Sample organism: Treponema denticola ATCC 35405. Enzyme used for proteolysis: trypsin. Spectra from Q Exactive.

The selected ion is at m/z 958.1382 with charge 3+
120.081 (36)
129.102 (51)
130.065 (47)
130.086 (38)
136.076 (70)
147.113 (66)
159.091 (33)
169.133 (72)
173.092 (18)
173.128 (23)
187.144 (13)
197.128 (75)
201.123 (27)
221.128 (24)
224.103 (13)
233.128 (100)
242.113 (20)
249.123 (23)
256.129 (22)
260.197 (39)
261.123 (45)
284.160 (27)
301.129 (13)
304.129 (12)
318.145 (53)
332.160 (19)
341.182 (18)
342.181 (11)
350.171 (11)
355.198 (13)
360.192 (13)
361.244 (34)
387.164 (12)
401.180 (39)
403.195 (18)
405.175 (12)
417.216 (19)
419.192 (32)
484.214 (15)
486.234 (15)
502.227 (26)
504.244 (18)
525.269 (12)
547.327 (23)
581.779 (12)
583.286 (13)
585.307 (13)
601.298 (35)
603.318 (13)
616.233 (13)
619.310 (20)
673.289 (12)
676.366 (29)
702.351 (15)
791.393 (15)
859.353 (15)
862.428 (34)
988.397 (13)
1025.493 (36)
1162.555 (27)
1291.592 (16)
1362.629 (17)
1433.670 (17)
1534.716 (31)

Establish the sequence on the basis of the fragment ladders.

A neutral mass of 2871.393 Da follows from the precursor at m/z 958.1382 with charge 3+.

In the y series, reading runs from the C-terminus and begins at water plus a proton (19.018):
y1 147.113: +128.095 = K
y2 260.197: +113.084 = L/I
y3 361.244: +101.047 = T
y4 547.327: +186.083 = W
y5 676.366: +129.039 = E
y6 791.393: +115.027 = D
y7 862.428: +71.035 = A
y8 1025.493: +163.065 = Y
y9 1162.555: +137.062 = H
y10 1291.592: +129.037 = E
y11 1362.629: +71.037 = A
y12 1433.670: +71.041 = A
y13 1534.716: +101.046 = T
Spacing between the final y ion and MH+: 1337.68 = an unread stretch

b ions: N-terminus first, starting mass one proton (1.007):
b2 197.128: +196.121 = a mass that would fit P + V
b3 360.192: +163.064 = Y
b4 417.216: +57.024 = G
b6 619.310: +202.094 = a mass that would fit A + M, or T + T

The complement of y 1534.716 lies 719.38 from b 619.310: an unread stretch

Reading, N- to C-terminus: [gap 196.121]YG[gap 202.094][gap 719.38]TAAEHYADEWTLK (unresolved stretches are given as masses). I and L are not distinguished.

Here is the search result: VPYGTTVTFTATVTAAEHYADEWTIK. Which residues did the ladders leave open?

196.121 = VP (calculated 196.121)
202.094 = TT (calculated 202.095)
719.38 = VTFTATV (calculated 719.385)
Calculated mass 2871.397 Da; observed 2871.393 Da.

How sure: 99%
Peak annotations: 233.128 is internal PY-CO; 197.128 is b2; 169.133 is a2; 136.076 is imm(Y); 147.113 is y1; 318.145 is internal PYG; 129.102 is y1-H2O; 261.123 is internal PY; 260.197 is y2; 130.086 is y1-NH3; 120.081 is imm(F); 1025.493 is y8; 601.298 is b6-H2O; 361.244 is y3; 862.428 is y7; 159.091 is imm(W); 419.192 is internal PYGT; 1534.716 is y13; 676.366 is y5; 201.123 is internal TV; 1162.555 is y9; 221.128 is internal TF-CO; 173.128 is internal TV-CO; 547.327 is y4; 249.123 is internal TF; 619.310 is b6; 332.160 is internal TFT-H2O; 417.216 is b4; 504.244 is y8-H2O^2; 173.092 is internal TA; 1362.629 is y11; 1433.670 is y12; 1291.592 is y10; 791.393 is y6; 360.192 is b3; 301.129 is internal HY; 581.779 is y9^2; 350.171 is internal TFT; 342.181 is b3-H2O